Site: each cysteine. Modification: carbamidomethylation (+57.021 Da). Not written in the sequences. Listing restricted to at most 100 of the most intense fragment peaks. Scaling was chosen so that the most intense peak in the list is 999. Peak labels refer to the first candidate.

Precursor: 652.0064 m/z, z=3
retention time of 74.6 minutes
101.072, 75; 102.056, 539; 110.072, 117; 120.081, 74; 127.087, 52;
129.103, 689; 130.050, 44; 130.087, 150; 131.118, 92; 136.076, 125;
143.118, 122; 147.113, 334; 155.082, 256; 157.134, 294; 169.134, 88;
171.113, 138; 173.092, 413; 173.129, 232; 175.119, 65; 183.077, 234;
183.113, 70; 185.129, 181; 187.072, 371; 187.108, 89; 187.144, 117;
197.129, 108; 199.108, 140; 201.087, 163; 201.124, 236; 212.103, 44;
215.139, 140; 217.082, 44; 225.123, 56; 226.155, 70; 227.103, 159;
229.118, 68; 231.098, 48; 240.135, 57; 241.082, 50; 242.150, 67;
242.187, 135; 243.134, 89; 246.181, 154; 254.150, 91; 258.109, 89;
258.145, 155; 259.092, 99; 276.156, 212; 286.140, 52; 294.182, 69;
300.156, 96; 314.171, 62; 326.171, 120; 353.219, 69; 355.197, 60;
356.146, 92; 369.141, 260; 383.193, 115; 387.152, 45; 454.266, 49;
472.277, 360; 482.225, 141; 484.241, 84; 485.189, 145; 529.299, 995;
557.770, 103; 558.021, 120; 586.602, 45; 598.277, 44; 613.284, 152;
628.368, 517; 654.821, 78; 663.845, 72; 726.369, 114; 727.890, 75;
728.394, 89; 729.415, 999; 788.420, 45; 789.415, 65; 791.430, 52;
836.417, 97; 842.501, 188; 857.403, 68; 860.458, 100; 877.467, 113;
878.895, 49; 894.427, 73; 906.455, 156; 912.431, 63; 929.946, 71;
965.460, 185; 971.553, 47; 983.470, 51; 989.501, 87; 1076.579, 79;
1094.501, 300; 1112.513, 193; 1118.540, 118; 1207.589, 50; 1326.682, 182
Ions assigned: 147.11: y1, 276.16: y2, 472.28: y4, 529.30: y5, 628.37: y6, 729.42: y7, 842.50: y8, 1326.68: y12, 663.85: y12(2+), 727.89: y13(2+), 877.47: y16(2+), 201.09: b2, 258.11: b3, 387.15: b4, 983.47: b9, 1112.51: b10, 129.10: y1-H2O, 130.09: y1-NH3, 258.15: y2-H2O, 454.27: y4-H2O, 183.08: b2-H2O, 369.14: b4-H2O, 482.23: b5-H2O, 836.42: b8-H2O, 965.46: b9-H2O, 1094.50: b10-H2O, 1207.59: b11-H2O, 654.82: b12-H2O(2+), 102.06: a1, 173.09: a2, 127.09: int(GP-CO), 155.08: int(GP), 169.13: int(PV-CO), 173.13: int(TV-CO), 183.11: int(TV-H2O), 187.07: int(GE), 187.14: int(IT-CO), 197.13: int(PV), 199.11: int(PE-CO), 201.12: int(TV), 215.14: int(IT), 225.12: int(EL-H2O), 226.16: int(KP), 227.10: int(PE), 229.12: int(VQ[+0.9840]), 231.10: int(EE-CO), 241.08: int(EE-H2O), 242.19: int(LK), 243.13: int(EL), 254.15: int(VGP), 259.09: int(EE), 300.16: int(GEL), 326.17: int(PVQ[+0.9840]), 353.22: int(VGPV), 355.20: int(KPE), 356.15: int(PEE), 383.19: int(GPVQ[+0.9840]), 484.24: int(KPEE), 485.19: int(PEEE), 598.28: int(PEEEI), 728.39: y13(2+)+i
Plausible peptides:
#1 EAGELKPEEEITVGPVQ[+0.9840]K | 0.99
Modified residues: deamidation on Q17 | Molecular formula: C85H140N20O32 | Calculated mass: 1952.9943 Da | Mass error: +1.6 ppm | Intensity explained: 76% | Cleavages seen: 13 of 17 | Protein match: Coatomer subunit beta (COPB1, P53618) | Precursor neutral mass: 1952.997 Da

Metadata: Taxon: Homo sapiens. Recorded for this sample: material: saliva; clinical group: healthy; fraction: 1. enzyme=trypsin. These are HCD spectra.